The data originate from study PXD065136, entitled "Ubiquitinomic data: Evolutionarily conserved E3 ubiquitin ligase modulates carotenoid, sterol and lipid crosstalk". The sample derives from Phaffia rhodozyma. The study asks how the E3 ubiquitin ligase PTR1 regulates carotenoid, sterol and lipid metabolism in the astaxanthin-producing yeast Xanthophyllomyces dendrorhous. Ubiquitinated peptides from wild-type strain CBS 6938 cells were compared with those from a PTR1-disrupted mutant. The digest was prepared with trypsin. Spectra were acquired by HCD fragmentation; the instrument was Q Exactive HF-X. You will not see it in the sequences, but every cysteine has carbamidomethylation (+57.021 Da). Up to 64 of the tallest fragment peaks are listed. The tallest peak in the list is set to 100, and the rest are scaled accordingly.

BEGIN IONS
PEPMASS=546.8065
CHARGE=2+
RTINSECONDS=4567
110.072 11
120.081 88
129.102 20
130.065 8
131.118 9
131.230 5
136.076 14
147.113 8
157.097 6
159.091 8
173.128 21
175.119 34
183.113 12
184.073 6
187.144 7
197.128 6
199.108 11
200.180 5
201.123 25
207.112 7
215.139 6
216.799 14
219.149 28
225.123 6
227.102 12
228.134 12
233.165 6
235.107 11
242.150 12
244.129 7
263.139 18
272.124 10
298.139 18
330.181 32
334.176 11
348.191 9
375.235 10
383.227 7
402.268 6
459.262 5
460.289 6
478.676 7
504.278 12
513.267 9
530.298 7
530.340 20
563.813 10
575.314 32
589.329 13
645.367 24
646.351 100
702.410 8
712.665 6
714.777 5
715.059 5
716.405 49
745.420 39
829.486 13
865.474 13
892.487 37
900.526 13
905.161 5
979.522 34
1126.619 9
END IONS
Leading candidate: ISFVAAELSR
How sure: very strong, 99%
Modified residues: none
Molecular formula: C49H81N13O15
Precursor error: +0.9 ppm
Matched intensity: 53%
Bond coverage: 8 of 9
Organism: Phaffia rhodozyma
Precursor neutral mass: 1091.598 Da
Peak identities: 120.081 -> immonium F | 173.128 -> a2 | 175.119 -> y1 | 183.113 -> b2-H2O | 201.123 -> b2 | 207.112 -> internal SF-CO | 235.107 -> internal SF | 242.150 -> internal VAA | 272.124 -> internal AAE | 330.181 -> b3-H2O | 334.176 -> internal SFV | 348.191 -> b3 | 375.235 -> y3 | 504.278 -> y4 | 575.314 -> y5 | 589.329 -> b6 | 646.351 -> y6 | 745.420 -> y7 | 892.487 -> y8 | 979.522 -> y9